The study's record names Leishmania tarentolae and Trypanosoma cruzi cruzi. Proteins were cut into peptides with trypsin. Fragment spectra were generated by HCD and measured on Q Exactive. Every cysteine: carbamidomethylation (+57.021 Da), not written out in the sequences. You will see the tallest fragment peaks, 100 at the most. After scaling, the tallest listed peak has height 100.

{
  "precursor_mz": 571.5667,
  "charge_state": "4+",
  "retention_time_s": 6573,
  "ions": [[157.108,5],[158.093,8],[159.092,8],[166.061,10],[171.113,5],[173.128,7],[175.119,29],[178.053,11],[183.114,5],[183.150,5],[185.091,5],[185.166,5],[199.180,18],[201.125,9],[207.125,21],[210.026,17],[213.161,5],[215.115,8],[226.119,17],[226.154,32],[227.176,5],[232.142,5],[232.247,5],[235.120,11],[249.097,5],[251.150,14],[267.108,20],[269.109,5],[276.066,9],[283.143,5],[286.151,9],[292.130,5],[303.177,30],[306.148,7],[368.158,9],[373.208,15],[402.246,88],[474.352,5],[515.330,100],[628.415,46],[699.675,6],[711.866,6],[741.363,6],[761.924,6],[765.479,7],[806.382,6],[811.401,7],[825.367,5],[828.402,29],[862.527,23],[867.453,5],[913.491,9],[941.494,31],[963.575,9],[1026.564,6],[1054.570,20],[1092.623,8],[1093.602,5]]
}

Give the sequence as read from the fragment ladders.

For precursor m/z 571.5667 and charge 4+: neutral mass 2282.238 Da.

y fragments, read from the C-terminus, starting with one water and one proton (19.018):
y1 175.119: +156.101 = R
y2 232.142: +57.023 = G
y3 303.177: +71.035 = A
y4 402.246: +99.069 = V
y5 515.330: +113.084 = L/I
y6 628.415: +113.085 = L/I
y7 765.479: +137.064 = H
y8 862.527: +97.048 = P
y9 963.575: +101.048 = T
y10 1092.623: +129.048 = E
The gap from the last y ion to the whole peptide (MH+) is 1190.62, which corresponds to an unread stretch

In the b series, reading runs from the N-terminus and begins at a proton (1.007):
b2 276.066: +275.059 = a gap that fits C(+57.02) + D (order open)
b? 741.363: +465.297 = an unread stretch
b? 828.402: +87.039 = S
b? 941.494: +113.092 = L/I
b? 1054.570: +113.076 = L/I

From b 1054.570, y 1092.623 and the neutral mass: 137.06 = H

So far the sequence reads [gap 275.059][gap 465.297]SLLHETPHLLVAGR, with masses in place of the unread parts. Read L as L or I.

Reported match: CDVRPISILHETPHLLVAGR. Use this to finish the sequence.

C[+57.0215]D accounts for the 275.059 gap (calc. 275.058).
VRPI accounts for the 465.297 gap (calc. 465.306).
Whole peptide: calculated 2282.232 Da, measured 2282.238.

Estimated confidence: confident, 99%
Assigned peaks: 157.108 is y1-H2O, 158.093 is y1-NH3, 171.113 is int(VA), 173.128 is int(IS-CO), 175.119 is y1, 183.114 is int(IS-H2O), 185.166 is int(LV-CO), 199.180 is int(IL-CO), 201.125 is int(IS), 207.125 is int(PH-CO), 213.161 is int(LV), 215.115 is y2-NH3, 227.176 is int(IL), 232.142 is y2, 235.120 is int(PH), 249.097 is int(HE-H2O), 251.150 is int(LH), 267.108 is int(HE), 276.066 is b2, 286.151 is y3-NH3, 303.177 is y3, 368.158 is int(HET), 402.246 is y4, 515.330 is y5, 628.415 is y6, 741.363 is b6, 765.479 is y7, 828.402 is b7, 862.527 is y8, 913.491 is a8, 941.494 is b8, 963.575 is y9, 1026.564 is b18^2+, 1054.570 is b9, 1092.623 is y10